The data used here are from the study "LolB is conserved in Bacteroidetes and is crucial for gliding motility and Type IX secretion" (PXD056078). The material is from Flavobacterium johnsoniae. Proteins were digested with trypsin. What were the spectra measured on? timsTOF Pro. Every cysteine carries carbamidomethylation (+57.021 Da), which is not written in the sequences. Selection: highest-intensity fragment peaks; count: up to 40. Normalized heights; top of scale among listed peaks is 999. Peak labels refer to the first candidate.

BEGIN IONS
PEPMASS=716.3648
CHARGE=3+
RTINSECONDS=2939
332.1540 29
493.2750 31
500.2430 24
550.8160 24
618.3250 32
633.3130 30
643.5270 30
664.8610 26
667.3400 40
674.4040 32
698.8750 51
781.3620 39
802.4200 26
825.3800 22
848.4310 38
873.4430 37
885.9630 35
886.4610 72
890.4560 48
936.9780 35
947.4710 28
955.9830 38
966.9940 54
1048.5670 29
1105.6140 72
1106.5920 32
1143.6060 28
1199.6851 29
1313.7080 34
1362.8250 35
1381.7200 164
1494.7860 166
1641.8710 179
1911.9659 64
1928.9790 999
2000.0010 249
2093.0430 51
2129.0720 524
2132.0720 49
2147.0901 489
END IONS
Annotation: 1105.6140 is y9 | 1381.7200 is y11 | 1494.7860 is y12 | 1641.8710 is y13 | 885.9630 is y14++ | 1928.9790 is y16 | 2000.0010 is y17 | 1911.9659 is y16-NH3 | 955.9830 is y16-H2O++ | 2147.0901 is p | 886.4610 is y14++ M+1
ID: FAGTEFLFEPVKLENYSR
Chance of being right: 90%
Runners-up: none in contention
PTMs: none
Elemental formula: C101H147N23O29
Calculated monoisotopic mass: 2146.0735 Da
Error: -0.4 ppm
Explained intensity: 63%
Bonds covered: 7 of 17
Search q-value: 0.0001
From protein: Dehydrogenase (Flavoprotein) (SAMN05444388_101839, A0A1M5HFF3)
Position in protein: 263-280
Protein's organism: Flavobacterium johnsoniae
Measured neutral mass: 2146.073 Da